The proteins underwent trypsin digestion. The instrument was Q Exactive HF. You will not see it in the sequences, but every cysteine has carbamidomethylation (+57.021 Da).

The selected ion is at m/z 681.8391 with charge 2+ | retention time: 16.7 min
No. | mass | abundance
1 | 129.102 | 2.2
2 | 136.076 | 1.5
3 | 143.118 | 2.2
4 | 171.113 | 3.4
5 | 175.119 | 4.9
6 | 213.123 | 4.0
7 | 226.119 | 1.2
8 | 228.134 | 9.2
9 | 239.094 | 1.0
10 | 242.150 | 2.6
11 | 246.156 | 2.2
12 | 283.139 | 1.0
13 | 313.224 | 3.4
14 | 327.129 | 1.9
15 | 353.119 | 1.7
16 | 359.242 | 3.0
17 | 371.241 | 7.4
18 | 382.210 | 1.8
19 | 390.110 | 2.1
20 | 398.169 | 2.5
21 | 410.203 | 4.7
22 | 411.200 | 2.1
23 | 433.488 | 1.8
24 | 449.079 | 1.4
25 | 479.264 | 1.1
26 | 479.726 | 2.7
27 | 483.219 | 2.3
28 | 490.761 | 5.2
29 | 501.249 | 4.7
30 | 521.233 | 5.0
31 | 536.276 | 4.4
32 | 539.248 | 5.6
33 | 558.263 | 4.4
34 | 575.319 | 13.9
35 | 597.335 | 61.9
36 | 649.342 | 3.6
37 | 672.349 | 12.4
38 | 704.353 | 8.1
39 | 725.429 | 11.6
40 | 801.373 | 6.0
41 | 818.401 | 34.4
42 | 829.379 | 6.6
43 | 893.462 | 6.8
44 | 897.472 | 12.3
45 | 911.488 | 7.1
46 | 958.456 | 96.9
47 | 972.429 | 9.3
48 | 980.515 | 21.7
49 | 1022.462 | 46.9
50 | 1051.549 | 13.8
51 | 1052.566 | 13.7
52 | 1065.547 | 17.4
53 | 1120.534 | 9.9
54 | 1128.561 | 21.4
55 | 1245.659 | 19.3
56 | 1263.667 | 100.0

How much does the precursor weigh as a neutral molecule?
M = (m/z − 1.00728) × 2 = 1361.664 Da.

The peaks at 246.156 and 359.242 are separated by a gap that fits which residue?
The gap equals 113.086 and corresponds to leucine or isoleucine (L/I), which has a residue mass of 113.084.

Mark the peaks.
y1 +R = 175.119, y2 +A = 246.156, y3 +L = 359.242, y5 +SE = 575.319, y6 +E = 704.353, y7 +N = 818.401, y8^2+ +M(+15.99) = 483.219, y9 +G = 1022.462, b2 +VA = 171.113, b3 +G = 228.134, y7-NH3 = 801.373, y9-CH4SO = 958.456, y11-CH4SO = 1128.561, a2 = 143.118, internal AGL = 242.150

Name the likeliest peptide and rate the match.
VAGLGM(+15.99)NESELAR (0.99)

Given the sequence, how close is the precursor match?
+2.0 ppm, based on a calculated m/z of 681.8377.